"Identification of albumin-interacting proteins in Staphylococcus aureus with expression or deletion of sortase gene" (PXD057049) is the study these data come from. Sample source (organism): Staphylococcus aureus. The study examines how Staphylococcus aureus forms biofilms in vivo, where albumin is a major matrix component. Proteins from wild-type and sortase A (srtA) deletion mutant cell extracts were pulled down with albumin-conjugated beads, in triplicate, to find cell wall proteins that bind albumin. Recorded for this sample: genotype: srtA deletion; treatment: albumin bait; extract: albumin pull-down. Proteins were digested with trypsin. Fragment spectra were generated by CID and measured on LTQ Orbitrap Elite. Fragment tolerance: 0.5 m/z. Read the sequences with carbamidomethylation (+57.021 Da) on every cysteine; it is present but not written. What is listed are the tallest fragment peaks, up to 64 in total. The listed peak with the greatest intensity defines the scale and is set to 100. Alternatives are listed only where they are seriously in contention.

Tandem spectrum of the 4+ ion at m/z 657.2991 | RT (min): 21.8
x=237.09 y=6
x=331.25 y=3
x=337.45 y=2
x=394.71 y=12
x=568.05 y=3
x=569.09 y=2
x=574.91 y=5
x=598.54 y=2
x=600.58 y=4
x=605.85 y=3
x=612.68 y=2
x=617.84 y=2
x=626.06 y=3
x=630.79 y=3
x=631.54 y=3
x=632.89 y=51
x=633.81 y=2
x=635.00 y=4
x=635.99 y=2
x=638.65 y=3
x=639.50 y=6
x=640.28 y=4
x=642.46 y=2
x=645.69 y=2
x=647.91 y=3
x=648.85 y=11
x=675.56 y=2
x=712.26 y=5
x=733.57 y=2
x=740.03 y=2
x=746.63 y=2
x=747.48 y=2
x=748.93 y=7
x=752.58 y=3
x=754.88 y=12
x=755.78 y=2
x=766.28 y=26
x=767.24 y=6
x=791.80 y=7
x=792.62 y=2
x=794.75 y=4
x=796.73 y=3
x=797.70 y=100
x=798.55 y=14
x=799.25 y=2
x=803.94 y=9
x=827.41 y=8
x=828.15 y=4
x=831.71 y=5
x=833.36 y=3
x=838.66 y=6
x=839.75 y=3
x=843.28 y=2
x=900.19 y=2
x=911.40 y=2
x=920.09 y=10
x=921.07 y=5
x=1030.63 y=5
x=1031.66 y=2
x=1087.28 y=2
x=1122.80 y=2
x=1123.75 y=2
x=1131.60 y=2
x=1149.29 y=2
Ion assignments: -
Best candidate: unassigned